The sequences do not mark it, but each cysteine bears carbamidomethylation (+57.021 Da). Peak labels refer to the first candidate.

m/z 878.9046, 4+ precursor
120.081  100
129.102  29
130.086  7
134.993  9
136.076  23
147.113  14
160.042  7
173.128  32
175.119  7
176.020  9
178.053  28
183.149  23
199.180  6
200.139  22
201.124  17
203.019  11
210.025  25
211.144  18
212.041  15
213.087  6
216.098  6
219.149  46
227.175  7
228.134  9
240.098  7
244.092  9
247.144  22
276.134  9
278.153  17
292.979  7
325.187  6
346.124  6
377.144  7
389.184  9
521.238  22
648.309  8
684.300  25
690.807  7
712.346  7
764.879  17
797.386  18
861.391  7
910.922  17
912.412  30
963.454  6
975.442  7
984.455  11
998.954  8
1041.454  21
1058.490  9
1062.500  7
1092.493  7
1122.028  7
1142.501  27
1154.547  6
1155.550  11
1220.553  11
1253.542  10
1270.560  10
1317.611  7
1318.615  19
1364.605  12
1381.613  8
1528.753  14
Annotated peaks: y1 +K = 147.113, y2 +M = 278.153, y4 +NE = 521.238, y5 +Y = 684.300, y6 +L = 797.386, y7 +D = 912.412, y8 +E = 1041.454, y9 +T = 1142.501, y10 +Q = 1270.560, b2 +VF = 247.144, b8 = 963.454, b9 +E = 1092.493, b10 +Q = 1220.553, b12 +GS = 1364.605, b16^2+ = 910.922, b17^2+ +F = 984.455, b19^2+ +FQ = 1122.028, y1-H2O = 129.102, y1-NH3 = 130.086, y3-H2O = 389.184, y10-NH3 = 1253.542, y11-H2O^2+ = 690.807, a2 = 219.149, internal-NT = 216.098, internal-NE = 244.092, internal-FQ = 276.134, internal-TED = 346.124, internal-NDF = 377.144, immonium F = 120.081, immonium Y = 136.076
Potential peptides: {"VFNTTERDEQGSKVNDFFQQTEDLYNEMK": "confident, 99%"}
Theoretical neutral mass: 3511.5838 Da
Matched intensity: 57%
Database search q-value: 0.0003
Protein: Inositol 1,4,5-trisphosphate-gated calcium channel ITPR2 (Itpr2, Q9Z329)
Organism: Mus musculus
Order taken from the database: V1-F2, N3-D8, G11-S12, K13-D16, F18-Q19, N26-E27

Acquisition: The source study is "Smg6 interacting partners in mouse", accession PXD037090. Source species: Mus musculus. Digestion was done with trypsin. Recorded with HCD fragmentation (instrument: LTQ Orbitrap Elite).